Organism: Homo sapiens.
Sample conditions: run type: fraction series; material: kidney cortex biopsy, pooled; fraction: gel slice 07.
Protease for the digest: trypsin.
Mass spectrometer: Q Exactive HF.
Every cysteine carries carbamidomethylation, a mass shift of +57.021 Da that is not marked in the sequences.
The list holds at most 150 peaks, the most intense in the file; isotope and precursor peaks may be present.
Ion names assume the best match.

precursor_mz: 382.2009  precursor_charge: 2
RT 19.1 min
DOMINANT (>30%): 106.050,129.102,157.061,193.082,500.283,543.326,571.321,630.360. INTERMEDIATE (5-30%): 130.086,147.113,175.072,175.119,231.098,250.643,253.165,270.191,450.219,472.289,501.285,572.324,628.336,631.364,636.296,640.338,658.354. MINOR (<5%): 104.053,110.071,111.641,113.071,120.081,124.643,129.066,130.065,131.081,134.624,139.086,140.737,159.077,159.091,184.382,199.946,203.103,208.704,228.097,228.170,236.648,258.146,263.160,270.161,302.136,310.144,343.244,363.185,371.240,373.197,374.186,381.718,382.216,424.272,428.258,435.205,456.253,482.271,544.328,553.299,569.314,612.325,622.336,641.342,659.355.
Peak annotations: 106.050 -> y1 +S | 193.082 -> y2 +S | 270.191 -> b2 +LR | 371.240 -> b3 +T | 500.283 -> b4 +E | 250.643 -> b4++ | 571.321 -> b5 +A | 658.354 -> b6 +S | 175.072 -> y2-H2O | 253.165 -> b2-NH3 | 482.271 -> b4-H2O | 640.338 -> b6-H2O | 343.244 -> a3 | 472.289 -> a4 | 543.326 -> a5 | 630.360 -> a6 | 373.197 -> prec-H2O++ | 131.081 -> int(AS-CO) | 159.077 -> int(AS) | 203.103 -> int(TE-CO) | 231.098 -> int(TE) | 302.136 -> int(TEA) | 501.285 -> b4 iso1 | 544.328 -> a5 iso1 | 572.324 -> b5 iso1 | 631.364 -> a6 iso1 | 641.342 -> b6-H2O iso1 | 659.355 -> b6 iso1
Peptide: LRTEASS - very strong
Molecular formula: C30H54N10O13
Theoretical neutral mass: 762.3872 Da
Error: +0.1 ppm
Species: Homo sapiens
Stretches of unproven order: L1-R2